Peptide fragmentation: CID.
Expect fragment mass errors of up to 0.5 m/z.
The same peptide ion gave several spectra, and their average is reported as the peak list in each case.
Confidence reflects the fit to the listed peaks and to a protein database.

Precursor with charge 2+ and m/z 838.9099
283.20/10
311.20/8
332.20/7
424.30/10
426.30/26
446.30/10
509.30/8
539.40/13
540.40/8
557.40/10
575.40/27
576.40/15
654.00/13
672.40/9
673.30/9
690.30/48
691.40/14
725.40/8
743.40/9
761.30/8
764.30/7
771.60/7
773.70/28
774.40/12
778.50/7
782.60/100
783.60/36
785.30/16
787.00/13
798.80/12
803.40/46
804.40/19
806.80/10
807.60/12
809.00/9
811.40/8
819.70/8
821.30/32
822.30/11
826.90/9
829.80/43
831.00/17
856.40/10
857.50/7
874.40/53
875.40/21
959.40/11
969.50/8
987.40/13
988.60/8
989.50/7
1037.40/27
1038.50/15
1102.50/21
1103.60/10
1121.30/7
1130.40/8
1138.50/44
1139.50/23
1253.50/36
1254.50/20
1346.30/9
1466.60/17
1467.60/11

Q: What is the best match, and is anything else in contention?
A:
1. IPGGVDTYAIDENGQK (0.99)

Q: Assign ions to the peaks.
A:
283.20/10 [?]
311.20/8 [?]
332.20/7 [y3+]
424.30/10 [b5+]
426.30/26 [?]
446.30/10 [y4+]
509.30/8 [?]
539.40/13 [b6+]
540.40/8 [?]
557.40/10 [?]
575.40/27 [y5+]
576.40/15 [?]
654.00/13 [?]
672.40/9 [?]
673.30/9 [y6-NH3+]
690.30/48 [y6+]
691.40/14 [y6+ isotope]
725.40/8 [?]
743.40/9 [?]
761.30/8 [?]
764.30/7 [?]
771.60/7 [?]
773.70/28 [?]
774.40/12 [?]
778.50/7 [?]
782.60/100 [y15++]
783.60/36 [?]
785.30/16 [b8-H2O+ or y7-H2O+]
787.00/13 [?]
798.80/12 [?]
803.40/46 [y7+ or b8+]
804.40/19 [?]
806.80/10 [?]
807.60/12 [?]
809.00/9 [?]
811.40/8 [?]
819.70/8 [?]
821.30/32 [?]
822.30/11 [?]
826.90/9 [?]
829.80/43 [parent-H2O++]
831.00/17 [?]
856.40/10 [b9-H2O+ or y8-H2O+]
857.50/7 [?]
874.40/53 [y8+]
875.40/21 [y8+ isotope]
959.40/11 [?]
969.50/8 [b10-H2O+]
987.40/13 [b10+]
988.60/8 [b10+ isotope]
989.50/7 [?]
1037.40/27 [y9+]
1038.50/15 [y9+ isotope]
1102.50/21 [b11+]
1103.60/10 [b11+ isotope]
1121.30/7 [?]
1130.40/8 [?]
1138.50/44 [y10+]
1139.50/23 [y10+ isotope]
1253.50/36 [y11+]
1254.50/20 [y11+ isotope]
1346.30/9 [?]
1466.60/17 [y14+]
1467.60/11 [y14+ isotope]

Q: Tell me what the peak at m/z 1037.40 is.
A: At m/z 1037.40: y9+, corresponding to the last 9 residues (YAIDENGQK), charge 1+.

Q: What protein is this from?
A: Uncharacterized protein C31F10.16 (SPBC31F10.16, P87317), residues 119 to 134.

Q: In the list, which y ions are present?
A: y3, y4, y5, y6, y8, y9, y10, y11, y14 and y15.

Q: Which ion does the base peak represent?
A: The ion at m/z 782.60 is y15++, corresponding to the last 15 residues (PGGVDTYAIDENGQK), charge 2+.